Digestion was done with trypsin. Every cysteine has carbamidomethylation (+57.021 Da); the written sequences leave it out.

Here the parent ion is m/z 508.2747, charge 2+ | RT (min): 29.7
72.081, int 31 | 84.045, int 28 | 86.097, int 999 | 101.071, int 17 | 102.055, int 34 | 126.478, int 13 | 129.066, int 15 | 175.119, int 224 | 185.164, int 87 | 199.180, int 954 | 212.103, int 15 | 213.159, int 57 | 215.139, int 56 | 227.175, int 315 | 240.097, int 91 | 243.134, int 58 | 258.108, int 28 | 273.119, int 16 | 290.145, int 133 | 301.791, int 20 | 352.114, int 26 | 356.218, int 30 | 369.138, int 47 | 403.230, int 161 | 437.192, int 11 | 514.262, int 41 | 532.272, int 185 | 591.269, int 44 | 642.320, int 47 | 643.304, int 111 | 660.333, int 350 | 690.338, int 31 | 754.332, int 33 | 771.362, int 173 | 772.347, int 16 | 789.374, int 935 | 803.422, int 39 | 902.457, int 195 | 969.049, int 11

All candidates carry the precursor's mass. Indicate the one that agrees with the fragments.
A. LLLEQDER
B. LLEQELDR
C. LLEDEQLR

Candidate B: LLEQELDR.

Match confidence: 0.99
Marked peaks: [(84.045, "imm(E-H2O)"), (86.097, "imm(L/I)"), (101.071, "imm(Q)"), (102.055, "imm(E)"), (175.119, "y1"), (199.180, "a2"), (215.139, "LE-CO internal"), (227.175, "b2"), (240.097, "EQ-H2O internal"), (243.134, "LE internal"), (258.108, "EQ internal"), (273.119, "y2-NH3"), (290.145, "y2"), (356.218, "b3"), (403.230, "y3"), (514.262, "y4-H2O"), (532.272, "y4"), (642.320, "y5-H2O"), (643.304, "y5-NH3"), (660.333, "y5"), (771.362, "y6-H2O"), (772.347, "y6-NH3"), (789.374, "y6"), (902.457, "y7")]